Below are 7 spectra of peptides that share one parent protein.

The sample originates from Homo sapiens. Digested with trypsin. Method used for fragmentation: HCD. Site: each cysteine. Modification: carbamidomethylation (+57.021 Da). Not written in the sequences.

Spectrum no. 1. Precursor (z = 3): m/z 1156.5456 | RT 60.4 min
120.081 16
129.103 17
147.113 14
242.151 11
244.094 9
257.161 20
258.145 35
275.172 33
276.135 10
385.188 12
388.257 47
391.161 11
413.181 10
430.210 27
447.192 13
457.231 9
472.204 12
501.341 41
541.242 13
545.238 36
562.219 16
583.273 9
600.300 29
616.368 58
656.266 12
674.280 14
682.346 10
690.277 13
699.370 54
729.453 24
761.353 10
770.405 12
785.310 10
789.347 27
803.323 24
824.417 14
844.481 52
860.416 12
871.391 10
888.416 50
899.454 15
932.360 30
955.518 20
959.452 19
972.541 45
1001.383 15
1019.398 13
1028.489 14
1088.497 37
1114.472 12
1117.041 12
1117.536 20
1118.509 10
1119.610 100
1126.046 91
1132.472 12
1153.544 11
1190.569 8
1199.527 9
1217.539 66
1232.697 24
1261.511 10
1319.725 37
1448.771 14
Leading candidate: [Acetyl]-M[Oxidation]KEDQVVAEEPGFQDEEESLFQDIDLLQK
Match probability: 95%
Not ruled out: n/a
Assignments: 120.08 is immonium F; 129.10 is y1-H2O; 147.11 is y1; 242.15 is internal-LQ; 244.09 is internal-DQ; 257.16 is y2-H2O; 258.15 is y2-NH3; 275.17 is y2; 276.14 is internal-FQ; 388.26 is y3; 391.16 is internal-FQD; 430.21 is internal-PGFQ; 447.19 is b3; 457.23 is internal-DIDL; 472.20 is internal-EDQV; 501.34 is y4; 545.24 is internal-PGFQD; 562.22 is b4; 616.37 is y5; 674.28 is internal-PGFQDE; 690.28 is b5; 729.45 is y6; 761.35 is a6; 789.35 is b6; 824.42 is b7-CH4SO; 844.48 is y7; 860.42 is a7; 871.39 is b7-NH3; 888.42 is b7; 955.52 is y8-NH3; 959.45 is b8; 972.54 is y8; 1088.50 is b9; 1117.04 is y19-H2O²⁺; 1117.54 is y19-NH3²⁺; 1119.61 is y9; 1126.05 is y19²⁺; 1153.54 is b10-CH4SO; 1190.57 is y20²⁺; 1199.53 is b10-H2O; 1217.54 is b10; 1232.70 is y10; 1319.73 is y11; 1448.77 is y12

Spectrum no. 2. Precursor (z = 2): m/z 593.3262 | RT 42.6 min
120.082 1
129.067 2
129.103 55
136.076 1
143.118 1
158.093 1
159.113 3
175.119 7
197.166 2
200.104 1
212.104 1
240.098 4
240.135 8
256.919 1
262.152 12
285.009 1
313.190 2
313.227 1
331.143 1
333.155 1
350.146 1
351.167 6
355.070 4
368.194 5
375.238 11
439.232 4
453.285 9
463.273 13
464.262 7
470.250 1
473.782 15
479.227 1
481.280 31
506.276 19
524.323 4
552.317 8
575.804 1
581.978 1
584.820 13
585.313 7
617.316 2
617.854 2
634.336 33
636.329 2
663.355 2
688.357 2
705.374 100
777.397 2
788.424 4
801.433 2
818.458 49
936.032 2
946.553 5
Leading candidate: [Gln->pyro-Glu]-QQKLAQMLSR
Match probability: 99%
Not ruled out: n/a
Assignments: 158.09 is y1-NH3; 175.12 is y1; 200.10 is internal-AQ; 212.10 is a2; 240.10 is b2; 262.15 is y2; 313.19 is internal-LAQ; 313.23 is internal-KLA; 331.14 is internal-AQM; 351.17 is b3-NH3; 368.19 is b3; 375.24 is y3; 453.29 is a4; 463.27 is b4-H2O; 473.78 is y8²⁺; 481.28 is b4; 506.28 is y4; 524.32 is a5; 552.32 is b5; 617.32 is y5-NH3; 634.34 is y5; 663.36 is b6-NH3; 705.37 is y6; 801.43 is y7-NH3; 818.46 is y7; 946.55 is y8

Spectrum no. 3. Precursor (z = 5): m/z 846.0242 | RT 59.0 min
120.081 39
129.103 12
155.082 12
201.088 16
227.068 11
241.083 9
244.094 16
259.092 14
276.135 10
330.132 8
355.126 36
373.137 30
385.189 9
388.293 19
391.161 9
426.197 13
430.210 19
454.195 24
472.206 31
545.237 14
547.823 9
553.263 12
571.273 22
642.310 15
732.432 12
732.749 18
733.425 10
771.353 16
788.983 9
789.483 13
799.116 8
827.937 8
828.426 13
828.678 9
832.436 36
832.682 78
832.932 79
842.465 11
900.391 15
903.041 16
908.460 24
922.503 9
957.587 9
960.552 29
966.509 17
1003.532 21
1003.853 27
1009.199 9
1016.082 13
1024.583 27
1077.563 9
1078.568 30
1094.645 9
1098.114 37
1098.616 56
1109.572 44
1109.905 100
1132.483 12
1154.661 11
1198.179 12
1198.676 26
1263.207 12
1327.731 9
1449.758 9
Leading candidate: EDQVVAEEPGFQDEEESLFQDIDLLQKHGINVADIKK
Match probability: 99%
Not ruled out: n/a
Assignments: 120.08 is immonium F; 129.10 is y1-H2O; 155.08 is internal-PG; 201.09 is internal-AE; 227.07 is b2-H2O; 241.08 is internal-EE-H2O; 244.09 is internal-DQ; 259.09 is internal-EE; 276.14 is internal-FQ; 330.13 is internal-AEE; 355.13 is b3-H2O; 373.14 is b3; 388.29 is y3; 391.16 is internal-FQD; 430.21 is internal-PGFQ; 454.20 is b4-H2O; 472.21 is b4; 545.24 is internal-PGFQD; 547.82 is y10²⁺; 553.26 is b5-H2O; 571.27 is b5; 642.31 is b6; 732.43 is y13²⁺; 771.35 is b7; 788.98 is y14²⁺; 789.48 is y14²⁺+i; 799.12 is y21³⁺; 900.39 is b8; 903.04 is y16²⁺; 957.59 is y9; 960.55 is y17²⁺; 966.51 is y25³⁺; 1009.20 is y26³⁺; 1016.08 is y18-NH3²⁺; 1024.58 is y18²⁺; 1094.65 is y10; 1098.11 is y19²⁺; 1098.62 is y19²⁺+i; 1109.57 is y29³⁺; 1109.91 is y29³⁺+i; 1154.66 is y20²⁺; 1198.18 is y21²⁺; 1198.68 is y21²⁺+i

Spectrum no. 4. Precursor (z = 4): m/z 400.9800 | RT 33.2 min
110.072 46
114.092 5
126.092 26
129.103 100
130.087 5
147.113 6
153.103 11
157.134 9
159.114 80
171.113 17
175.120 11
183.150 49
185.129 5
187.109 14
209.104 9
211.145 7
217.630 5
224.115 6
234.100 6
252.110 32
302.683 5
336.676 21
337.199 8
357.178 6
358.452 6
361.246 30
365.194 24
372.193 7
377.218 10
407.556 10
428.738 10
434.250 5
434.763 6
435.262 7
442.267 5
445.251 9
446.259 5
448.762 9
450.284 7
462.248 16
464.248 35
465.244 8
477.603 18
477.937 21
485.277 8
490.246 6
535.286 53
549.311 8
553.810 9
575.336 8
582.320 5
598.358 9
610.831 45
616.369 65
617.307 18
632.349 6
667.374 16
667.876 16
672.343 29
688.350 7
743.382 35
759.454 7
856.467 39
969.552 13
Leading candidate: [Acetyl]-KPIGGHILAHASTTR
Match probability: 98%
Not ruled out: n/a
Assignments: 110.07 is immonium H; 157.13 is internal-LA-CO; 171.11 is b1; 175.12 is y1; 183.15 is internal-PI-CO; 185.13 is internal-LA; 209.10 is internal-AH; 211.15 is internal-PI; 224.12 is y4-NH3²⁺; 252.11 is internal-GGH; 336.68 is y6²⁺; 358.45 is y14⁴⁺; 365.19 is internal-IGGH; 372.19 is y7²⁺; 377.22 is y3; 407.56 is y12³⁺; 428.74 is y8²⁺; 445.25 is y13³⁺; 462.25 is internal-PIGGH; 464.25 is y4; 477.60 is y14³⁺; 477.94 is y14³⁺+i; 485.28 is y9²⁺; 535.29 is y5; 553.81 is y10²⁺; 575.34 is internal-PIGGHI; 582.32 is y11²⁺; 610.83 is y12²⁺; 632.35 is b6; 667.37 is y13²⁺; 667.88 is y13²⁺+i; 672.34 is y6; 743.38 is y7; 856.47 is y8; 969.55 is y9

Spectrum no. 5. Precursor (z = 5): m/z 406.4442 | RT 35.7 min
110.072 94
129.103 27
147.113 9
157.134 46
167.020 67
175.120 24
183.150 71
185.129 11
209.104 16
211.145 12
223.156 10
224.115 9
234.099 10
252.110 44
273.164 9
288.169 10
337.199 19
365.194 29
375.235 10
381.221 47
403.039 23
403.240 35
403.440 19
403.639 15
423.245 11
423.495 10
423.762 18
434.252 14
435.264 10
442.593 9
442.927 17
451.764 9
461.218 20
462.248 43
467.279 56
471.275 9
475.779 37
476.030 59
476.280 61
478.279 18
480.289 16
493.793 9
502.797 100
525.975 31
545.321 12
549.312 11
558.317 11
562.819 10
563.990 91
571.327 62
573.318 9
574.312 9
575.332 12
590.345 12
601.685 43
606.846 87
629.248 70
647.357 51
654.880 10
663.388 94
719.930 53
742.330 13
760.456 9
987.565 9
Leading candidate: KPIGGHILAHASTTRISLR
Match probability: 99%
Not ruled out: n/a
Assignments: 110.07 is immonium H; 157.13 is internal-LA-CO; 175.12 is y1; 183.15 is internal-PI-CO; 185.13 is internal-LA; 209.10 is internal-AH; 211.15 is internal-PI; 252.11 is internal-GGH; 365.19 is internal-IGGH; 375.24 is y3; 381.22 is y10³⁺; 403.04 is p-NH3⁵⁺; 403.24 is p-NH3⁵⁺+i; 403.44 is p-NH3⁵⁺+2i; 403.64 is p-NH3⁵⁺+3i; 423.76 is y7²⁺; 442.59 is y12³⁺; 462.25 is internal-PIGGH; 467.28 is y8²⁺; 480.29 is y13³⁺; 493.79 is y9-H2O²⁺; 502.80 is y9²⁺; 525.98 is y14³⁺; 562.82 is y10-NH3²⁺; 563.99 is y16³⁺; 571.33 is y10²⁺; 573.32 is b6-NH3; 575.33 is internal-PIGGHI; 590.35 is b6; 601.69 is y17³⁺; 606.85 is y11²⁺; 654.88 is y12-NH3²⁺; 663.39 is y12²⁺; 719.93 is y13²⁺; 987.57 is y9-NH3

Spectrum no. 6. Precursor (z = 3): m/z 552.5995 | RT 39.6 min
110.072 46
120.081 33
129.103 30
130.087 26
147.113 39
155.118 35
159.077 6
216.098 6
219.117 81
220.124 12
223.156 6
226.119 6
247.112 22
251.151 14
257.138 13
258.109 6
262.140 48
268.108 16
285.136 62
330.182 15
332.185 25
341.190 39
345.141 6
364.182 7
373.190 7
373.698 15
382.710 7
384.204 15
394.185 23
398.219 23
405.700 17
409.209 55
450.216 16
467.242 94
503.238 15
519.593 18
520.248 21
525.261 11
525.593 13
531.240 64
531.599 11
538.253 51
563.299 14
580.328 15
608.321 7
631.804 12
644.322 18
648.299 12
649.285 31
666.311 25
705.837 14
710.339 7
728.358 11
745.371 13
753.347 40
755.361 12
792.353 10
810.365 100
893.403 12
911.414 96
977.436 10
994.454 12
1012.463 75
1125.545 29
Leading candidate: M[Oxidation]VFHITTGSQEFDK
Match probability: 99%
Not ruled out: n/a
Assignments: 110.07 is immonium H; 120.08 is immonium F; 129.10 is y1-H2O; 130.09 is y1-NH3; 147.11 is y1; 159.08 is internal-TG; 216.10 is internal-SQ; 219.12 is a2; 223.16 is internal-HI-CO; 247.11 is b2; 251.15 is internal-HI; 258.11 is internal-QE; 262.14 is y2; 285.14 is internal-FH; 330.18 is b3-CH4SO; 345.14 is internal-SQE; 364.18 is b6-H2O²⁺; 373.19 is b6²⁺; 384.20 is internal-VFH; 394.19 is b3; 398.22 is internal-FHI; 409.21 is y3; 467.24 is b4-CH4SO; 531.24 is b4; 538.25 is y4; 580.33 is b5-CH4SO; 631.80 is y11²⁺; 644.32 is b5; 648.30 is y5-H2O; 649.29 is y5-NH3; 666.31 is y5; 745.37 is b6; 753.35 is y6; 792.35 is y7-H2O; 810.37 is y7; 893.40 is y8-H2O; 911.41 is y8; 994.45 is y9-H2O; 1012.46 is y9; 1125.55 is y10

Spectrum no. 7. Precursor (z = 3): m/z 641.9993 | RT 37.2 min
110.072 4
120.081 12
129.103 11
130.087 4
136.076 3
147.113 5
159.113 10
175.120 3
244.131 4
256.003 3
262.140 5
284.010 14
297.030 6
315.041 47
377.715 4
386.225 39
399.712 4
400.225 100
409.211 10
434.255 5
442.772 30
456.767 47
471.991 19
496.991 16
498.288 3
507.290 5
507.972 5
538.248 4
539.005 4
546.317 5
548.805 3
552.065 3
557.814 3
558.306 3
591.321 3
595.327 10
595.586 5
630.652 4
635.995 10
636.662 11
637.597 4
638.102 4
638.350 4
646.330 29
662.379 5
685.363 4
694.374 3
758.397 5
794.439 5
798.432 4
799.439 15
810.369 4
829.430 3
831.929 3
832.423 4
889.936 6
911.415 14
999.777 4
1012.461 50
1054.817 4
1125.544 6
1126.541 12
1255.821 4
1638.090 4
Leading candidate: RKMVFHITTGSQEFDK
Match probability: 99%
Not ruled out: n/a
Assignments: 110.07 is immonium H; 120.08 is immonium F; 129.10 is y1-H2O; 130.09 is y1-NH3; 147.11 is y1; 244.13 is y2-H2O; 262.14 is y2; 400.23 is b6²⁺; 409.21 is y3; 456.77 is b7²⁺; 498.29 is b4-NH3; 507.29 is b8²⁺; 538.25 is y4; 548.81 is b9-H2O²⁺; 557.81 is b9²⁺; 636.00 is p-H2O³⁺; 662.38 is b5; 685.36 is b12-NH3²⁺; 758.40 is b13²⁺; 799.44 is b6; 810.37 is y7; 831.93 is b14²⁺; 832.42 is b14²⁺+i; 911.42 is y8; 1012.46 is y9; 1125.54 is y10

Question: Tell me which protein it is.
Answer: Meiotic recombination protein DMC1/LIM15 homolog (DMC1, Q14565).

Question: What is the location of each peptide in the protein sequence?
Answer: MKEDQVVAEEPGFQDEEESLFQDIDLLQK (1-29), EDQVVAEEPGFQDEEESLFQDIDLLQKHGINVADIKK (3-39), RKMVFHITTGSQEFDK (95-110), MVFHITTGSQEFDK (97-110), QQKLAQMLSR (243-252), KPIGGHILAHASTTR (286-300), KPIGGHILAHASTTRISLR (286-304).

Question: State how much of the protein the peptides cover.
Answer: covered=84; length=340 residues; coverage=25%